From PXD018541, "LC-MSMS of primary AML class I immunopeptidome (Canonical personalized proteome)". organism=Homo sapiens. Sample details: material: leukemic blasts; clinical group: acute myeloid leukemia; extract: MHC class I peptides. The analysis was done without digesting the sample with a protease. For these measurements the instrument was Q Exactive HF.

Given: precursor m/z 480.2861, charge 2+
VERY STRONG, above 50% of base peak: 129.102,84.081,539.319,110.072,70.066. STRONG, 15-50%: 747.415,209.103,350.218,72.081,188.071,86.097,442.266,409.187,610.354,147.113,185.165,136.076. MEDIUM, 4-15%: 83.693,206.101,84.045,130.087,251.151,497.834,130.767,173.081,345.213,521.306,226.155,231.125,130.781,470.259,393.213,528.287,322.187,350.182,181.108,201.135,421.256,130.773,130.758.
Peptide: VLHAPPPTK (0.99)
Modifications: none; Calculated monoisotopic mass: 958.5600 Da; Precursor mass error: -2.5 ppm; Matched intensity: 78%; Bonds covered: 6 of 8; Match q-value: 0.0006; Source protein: ETS translocation variant 5 (ETV5, P41161); Location: 79-87; Order not fixed by the main ion series: V1-L2, P7-T8
Marked peaks:
70.066	Imm-P
72.081	Imm-V
84.081	Imm-K-NH3
86.097	Imm-L/I
110.072	Imm-H
129.102	y1-H2O
130.087	y1-NH3
147.113	y1
181.108	int(HA-CO)
185.165	a2
209.103	int(HA)
251.151	int(LH)
322.187	int(LHA)
345.213	y3
350.218	b3
393.213	int(PPPT)
421.256	b4
442.266	y4
521.306	y5-H2O
539.319	y5
610.354	y6
747.415	y7